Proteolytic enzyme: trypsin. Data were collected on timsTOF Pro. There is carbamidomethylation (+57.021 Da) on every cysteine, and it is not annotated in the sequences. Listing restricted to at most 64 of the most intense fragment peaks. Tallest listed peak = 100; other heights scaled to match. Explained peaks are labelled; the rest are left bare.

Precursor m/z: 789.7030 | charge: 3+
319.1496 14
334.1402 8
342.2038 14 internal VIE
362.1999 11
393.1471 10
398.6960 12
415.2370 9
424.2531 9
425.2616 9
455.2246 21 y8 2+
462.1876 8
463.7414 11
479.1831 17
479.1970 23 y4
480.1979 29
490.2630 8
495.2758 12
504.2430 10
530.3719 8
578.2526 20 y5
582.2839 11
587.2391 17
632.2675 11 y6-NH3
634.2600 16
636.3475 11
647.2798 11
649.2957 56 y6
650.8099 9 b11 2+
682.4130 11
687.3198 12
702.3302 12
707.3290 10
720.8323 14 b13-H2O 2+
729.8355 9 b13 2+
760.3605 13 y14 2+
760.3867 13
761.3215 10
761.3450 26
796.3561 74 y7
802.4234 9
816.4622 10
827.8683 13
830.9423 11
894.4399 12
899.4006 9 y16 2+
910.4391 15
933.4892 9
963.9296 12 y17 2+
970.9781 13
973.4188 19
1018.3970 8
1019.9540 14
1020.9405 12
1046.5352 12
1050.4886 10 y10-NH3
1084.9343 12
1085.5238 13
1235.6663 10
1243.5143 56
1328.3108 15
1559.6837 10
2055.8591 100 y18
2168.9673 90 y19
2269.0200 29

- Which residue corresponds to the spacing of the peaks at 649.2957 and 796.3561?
  A residue mass of 147.0684, that of phenylalanine (F), matches the observed gap of 147.0604.

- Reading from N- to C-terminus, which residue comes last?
  It is lysine (K).

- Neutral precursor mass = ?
  The neutral mass is 2366.087 Da, from (m/z − 1.00728) × 3.

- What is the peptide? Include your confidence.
  VVIEEFMHGEEASLFAVCDGK
Est. probability: 0.99
Not ruled out: nothing close

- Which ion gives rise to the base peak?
  The ion observed at m/z 2055.8591 is y18. It represents the last 18 residues (EEFMHGEEASLFAVCDGK), charge 1+.